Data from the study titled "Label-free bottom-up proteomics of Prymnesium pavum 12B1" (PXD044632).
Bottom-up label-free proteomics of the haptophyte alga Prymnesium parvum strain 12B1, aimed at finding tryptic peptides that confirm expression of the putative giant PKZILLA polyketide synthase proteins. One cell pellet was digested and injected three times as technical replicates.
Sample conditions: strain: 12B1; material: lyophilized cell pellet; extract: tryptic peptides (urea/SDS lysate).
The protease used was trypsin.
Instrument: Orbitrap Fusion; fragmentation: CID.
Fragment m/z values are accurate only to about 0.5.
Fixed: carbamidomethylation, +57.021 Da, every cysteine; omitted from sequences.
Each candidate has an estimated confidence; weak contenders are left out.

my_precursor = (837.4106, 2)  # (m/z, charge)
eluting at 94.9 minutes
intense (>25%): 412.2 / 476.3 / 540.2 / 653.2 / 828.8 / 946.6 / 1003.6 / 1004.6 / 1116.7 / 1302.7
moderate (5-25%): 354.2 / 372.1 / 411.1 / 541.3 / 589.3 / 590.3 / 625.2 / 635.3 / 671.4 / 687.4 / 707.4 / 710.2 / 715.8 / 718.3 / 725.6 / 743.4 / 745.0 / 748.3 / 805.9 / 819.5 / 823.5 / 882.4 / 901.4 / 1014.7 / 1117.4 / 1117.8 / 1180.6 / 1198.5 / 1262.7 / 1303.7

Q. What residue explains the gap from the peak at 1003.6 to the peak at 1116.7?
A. The residue matching the gap of 113.1 is leucine or isoleucine (L/I), residue mass 113.1.

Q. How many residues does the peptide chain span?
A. Its length is 16 residues.

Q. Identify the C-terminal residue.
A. It is lysine (K).

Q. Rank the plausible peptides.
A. EGGQGELGLDELSELK
ID confidence: high

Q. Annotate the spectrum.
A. y4 = 476.3, y5 = 589.3, y6 = 718.3, y8 = 946.6, y9 = 1003.6, y10 = 1116.7, y12 = 1302.7, b4 = 372.1, b7 = 671.4, b12 = 1198.5, b4-H2O = 354.2, b5-H2O = 411.1, b5-NH3 = 412.2, b6-H2O = 540.2, b7-H2O = 653.2, b9-H2O = 823.5, b12-H2O = 1180.6, prec-H2O(2+) = 828.8, y9+i = 1004.6, y12+i = 1303.7

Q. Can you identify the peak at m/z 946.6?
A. Assignment for m/z 946.6: y8, i.e. the last 8 residues (LDELSELK), charge 1+.